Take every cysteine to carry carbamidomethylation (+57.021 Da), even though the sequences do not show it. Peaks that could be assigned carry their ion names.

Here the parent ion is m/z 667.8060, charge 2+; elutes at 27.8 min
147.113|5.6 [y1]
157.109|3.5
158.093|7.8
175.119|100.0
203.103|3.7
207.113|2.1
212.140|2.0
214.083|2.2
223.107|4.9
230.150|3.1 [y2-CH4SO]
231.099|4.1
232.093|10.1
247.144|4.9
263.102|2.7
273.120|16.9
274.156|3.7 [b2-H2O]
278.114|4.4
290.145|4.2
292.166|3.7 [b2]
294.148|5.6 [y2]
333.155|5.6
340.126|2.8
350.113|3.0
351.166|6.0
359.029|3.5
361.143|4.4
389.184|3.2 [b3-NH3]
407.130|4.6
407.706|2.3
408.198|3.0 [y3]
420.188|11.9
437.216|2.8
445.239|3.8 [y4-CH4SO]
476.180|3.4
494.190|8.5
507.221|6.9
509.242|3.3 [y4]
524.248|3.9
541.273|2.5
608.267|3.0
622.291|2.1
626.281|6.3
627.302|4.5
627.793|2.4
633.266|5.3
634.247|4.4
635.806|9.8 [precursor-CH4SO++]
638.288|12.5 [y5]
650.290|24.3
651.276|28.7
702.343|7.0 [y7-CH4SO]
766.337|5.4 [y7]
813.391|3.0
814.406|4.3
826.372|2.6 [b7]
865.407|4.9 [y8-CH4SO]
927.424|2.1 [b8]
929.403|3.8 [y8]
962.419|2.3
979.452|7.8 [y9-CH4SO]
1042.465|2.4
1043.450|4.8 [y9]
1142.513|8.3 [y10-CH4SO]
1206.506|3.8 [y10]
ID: KYNYGAETNM(+15.99)K (prob. 90%)
Formula: C57H87N15O20S; Mass error: +0.1 ppm; Source protein: Egg-specific protein (693022, Q17219); Taxon: Bombyx mori; Observed mass: 1333.597 Da; Order taken from the database: G5-A6

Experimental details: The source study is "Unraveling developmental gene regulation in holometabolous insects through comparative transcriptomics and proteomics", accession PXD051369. The sample originates from Bombyx mori. Recorded for this sample: material: whole animal; time: egg, freshly laid (white); stage: egg. Digestion: trypsin. Which instrument and fragmentation? Orbitrap Exploris 480 and HCD.